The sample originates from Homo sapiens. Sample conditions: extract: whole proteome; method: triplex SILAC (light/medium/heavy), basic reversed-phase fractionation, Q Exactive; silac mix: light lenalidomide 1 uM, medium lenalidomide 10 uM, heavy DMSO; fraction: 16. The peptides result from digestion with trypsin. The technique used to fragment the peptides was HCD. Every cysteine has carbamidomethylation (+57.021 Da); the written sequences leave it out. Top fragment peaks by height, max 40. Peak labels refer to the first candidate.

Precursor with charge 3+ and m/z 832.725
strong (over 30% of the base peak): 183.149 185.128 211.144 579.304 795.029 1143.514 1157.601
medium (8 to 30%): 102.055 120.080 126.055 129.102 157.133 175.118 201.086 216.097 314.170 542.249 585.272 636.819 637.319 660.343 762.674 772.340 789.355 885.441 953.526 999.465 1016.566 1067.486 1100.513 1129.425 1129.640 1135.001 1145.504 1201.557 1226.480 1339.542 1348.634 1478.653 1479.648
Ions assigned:
  102.055 immonium E
  175.118 y1
  183.149 a2
  211.144 b2
  579.304 y10²⁺
  636.819 y11²⁺
  637.319 b6
  660.343 y5
  762.674 y20³⁺
  795.029 y21³⁺
  1135.001 y20-NH3²⁺
  1143.514 y20²⁺
  1157.601 y10
Shortlist:
* LPPNTNDEVDEDPTGNKALWDR [very likely]
Mods: none | Calculated monoisotopic mass: 2495.1565 Da | Bond coverage: 7 of 21 | Source protein: Splicing factor 3B subunit 3 (SF3B3, Q15393) | Residues: 1058-1079 | Species: Homo sapiens | Residues the ladder does not order: P3-N6, D7-E11, P13-K17, A18-D21